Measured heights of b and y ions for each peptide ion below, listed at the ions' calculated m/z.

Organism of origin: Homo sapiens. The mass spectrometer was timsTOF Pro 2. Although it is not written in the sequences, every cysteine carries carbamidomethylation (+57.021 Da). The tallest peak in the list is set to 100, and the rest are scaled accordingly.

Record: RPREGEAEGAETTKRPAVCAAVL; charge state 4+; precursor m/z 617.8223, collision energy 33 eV
231.170	60	y2
463.228	18	b8++
491.739	66	b9++
527.257	60	b10++
591.779	62	b11++
593.342	54	y11++
642.302	96	b12++
708.387	100	y13++
834.924	57	b15++
918.969	80	b17++
956.535	60	y9
1119.556	7	b21++

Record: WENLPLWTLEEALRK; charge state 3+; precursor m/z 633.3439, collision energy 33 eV
244.171	100	y4++
303.214	48	y2
316.129	52	b2
416.298	49	y3
430.172	66	b3
487.335	44	y4
543.256	58	b4
573.319	83	y9++
616.378	69	y5
640.309	60	b5
678.388	77	y11++
734.930	38	y12++
745.420	35	y6
753.393	73	b6
791.951	79	y13++
856.473	89	y14++
858.504	92	y7
876.459	76	b14++
959.552	39	y8
1145.631	31	y9
1258.715	24	y10
1355.768	32	y11

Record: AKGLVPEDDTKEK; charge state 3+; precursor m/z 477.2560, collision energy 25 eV
276.155	33	y2
283.687	53	b6++
368.180	69	y6++
370.245	48	b4
404.250	77	y3
469.313	66	b5
481.227	100	y8++
505.298	41	y4
530.761	59	y9++
566.366	54	b6
615.814	60	y11++
620.325	60	y5
735.352	43	y6
864.395	78	y7
925.463	20	b9
961.447	58	y8
1060.516	28	y9

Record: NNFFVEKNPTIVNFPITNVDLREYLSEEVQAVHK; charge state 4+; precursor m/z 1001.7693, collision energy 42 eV
229.093	50	b2
284.172	46	y2
376.162	73	b3
513.764	39	y9++
523.230	70	b4
596.293	100	b10++
622.298	52	b5
652.835	86	b11++
751.341	15	b6
759.391	73	b13++
832.925	61	b14++
850.952	64	y14++
879.436	44	b7
939.489	33	y8
993.479	40	b8
1015.021	58	y17++
1026.521	34	y9
1170.613	91	y20++
1191.579	7	b10
1244.148	52	y21++
1301.169	57	y22++
1302.669	26	y11
1304.663	33	b11
1350.703	54	y23++
1351.700	84	b23++

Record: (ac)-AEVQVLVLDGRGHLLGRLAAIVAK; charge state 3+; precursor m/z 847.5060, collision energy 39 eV
243.098	90	b2
317.218	22	y3
342.166	64	b3
430.302	36	y4
470.225	43	b4
506.337	51	y10++
569.293	65	b5
631.409	69	y12++
682.377	82	b6
685.461	63	y7
765.425	38	b14++
766.481	97	y15++
781.445	48	b7
850.478	13	b16++
880.536	63	y17++
930.070	88	y18++
986.613	68	y19++
1011.667	9	y10
1036.147	58	y20++
1100.176	64	y21++
1112.650	62	b21++
1149.710	60	y22++
1162.184	100	b22++
1197.703	45	b23++
1261.810	57	y12

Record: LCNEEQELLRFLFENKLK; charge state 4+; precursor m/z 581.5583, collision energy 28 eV
274.122	71	b2
446.269	35	y7++
502.335	90	y4
517.208	27	b4
597.853	32	y9++
631.377	13	y5
646.250	46	b5
654.395	41	y10++
710.937	100	y11++
716.848	49	b11++
775.459	97	y12++
778.446	38	y6
839.488	44	y13++
891.530	63	y7
904.009	55	y14++
911.446	46	b14++
968.531	47	y15++
1025.552	51	y16++
1038.598	35	y8
1129.519	36	b9

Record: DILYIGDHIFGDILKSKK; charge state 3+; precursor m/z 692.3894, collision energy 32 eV
229.118	37	b2
342.202	43	b3
358.755	24	y6++
444.779	26	y8++
490.335	19	y4
505.266	17	b4
618.350	26	b5
643.385	25	y11++
675.371	19	b6
700.898	32	y12++
716.503	9	y6
729.409	58	y13++
785.951	26	y14++
857.464	29	b15++
867.483	100	y15++
888.551	14	y8
924.025	27	y16++
965.028	17	b17++
1035.620	12	y9
1040.541	12	b9
1148.704	7	y10
1359.658	14	b12

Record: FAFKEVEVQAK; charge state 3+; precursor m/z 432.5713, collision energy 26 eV
218.150	39	y2
346.208	33	y3
445.277	67	y4
465.766	31	y8++
539.301	44	y9++
574.320	31	y5
574.819	23	y10++
575.301	8	b10++
623.319	34	b5
673.388	46	y6
722.387	45	b6
802.430	100	y7
851.430	21	b7
930.525	34	y8

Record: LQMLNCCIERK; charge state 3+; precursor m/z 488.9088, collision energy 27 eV
242.150	55	b2
303.214	30	y2
353.189	61	y5++
373.190	34	b3
432.257	43	y3
433.205	52	y6++
490.226	30	y7++
546.768	94	y8++
612.288	100	y9++
659.807	23	b10++
676.318	79	y10++
705.371	55	y5
865.402	63	y6
979.445	54	y7
1092.529	34	y8